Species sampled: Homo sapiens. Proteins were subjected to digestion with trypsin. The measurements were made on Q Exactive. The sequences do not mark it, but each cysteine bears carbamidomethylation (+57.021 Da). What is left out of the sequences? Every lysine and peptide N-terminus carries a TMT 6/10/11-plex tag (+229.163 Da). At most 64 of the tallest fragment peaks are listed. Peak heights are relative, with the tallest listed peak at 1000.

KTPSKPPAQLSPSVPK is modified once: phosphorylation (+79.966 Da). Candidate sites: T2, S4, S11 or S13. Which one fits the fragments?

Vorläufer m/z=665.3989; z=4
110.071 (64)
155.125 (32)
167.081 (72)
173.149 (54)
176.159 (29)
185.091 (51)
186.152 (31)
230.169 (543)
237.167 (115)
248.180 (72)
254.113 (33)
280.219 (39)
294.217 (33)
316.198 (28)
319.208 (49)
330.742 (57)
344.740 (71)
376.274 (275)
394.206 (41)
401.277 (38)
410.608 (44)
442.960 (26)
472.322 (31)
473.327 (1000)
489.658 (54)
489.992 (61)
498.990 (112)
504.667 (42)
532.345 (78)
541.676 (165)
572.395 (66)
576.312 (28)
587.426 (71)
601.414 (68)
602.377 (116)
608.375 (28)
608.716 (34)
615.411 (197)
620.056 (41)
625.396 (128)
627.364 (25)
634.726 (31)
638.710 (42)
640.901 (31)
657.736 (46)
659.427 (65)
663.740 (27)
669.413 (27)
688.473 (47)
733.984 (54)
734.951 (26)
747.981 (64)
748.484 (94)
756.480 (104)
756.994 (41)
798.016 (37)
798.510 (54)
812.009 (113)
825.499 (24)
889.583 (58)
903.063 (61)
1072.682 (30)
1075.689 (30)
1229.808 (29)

ion(s): y4+ at 659.427 and y5+ at 756.480 | fits: S11 | does not fit: S13. The site that agrees with b9+++ at 541.676, b5++ at 615.411 and b9++ at 812.009 is S11 and not S4. Judged by b9+++ at 541.676, b5++ at 615.411 and b9++ at 812.009, the fit is to S11 and not to T2. It is on S11, making the peptide KTPSKPPAQLS[Phospho]PSVPK.

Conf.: 99%
Fragment ions:
167.08,int(PS-H2O)
185.09,int(PS)
230.17,tag ion
237.17,y2++
294.22,b1++
344.74,b2++
376.27,y1+
394.21,int(PPAQ)
410.61,b5+++
442.96,b6+++
473.33,y2+
498.99,b8+++
541.68,b9+++
572.40,y3+
587.43,b1+
615.41,b5++
640.90,p-H3PO4++++
659.43,y4+
688.47,b2+
747.98,b8++
748.48,b8++ iso1
756.48,y5+
812.01,b9++
825.50,y6-H3PO4+
903.06,b11-H3PO4++
1229.81,b5+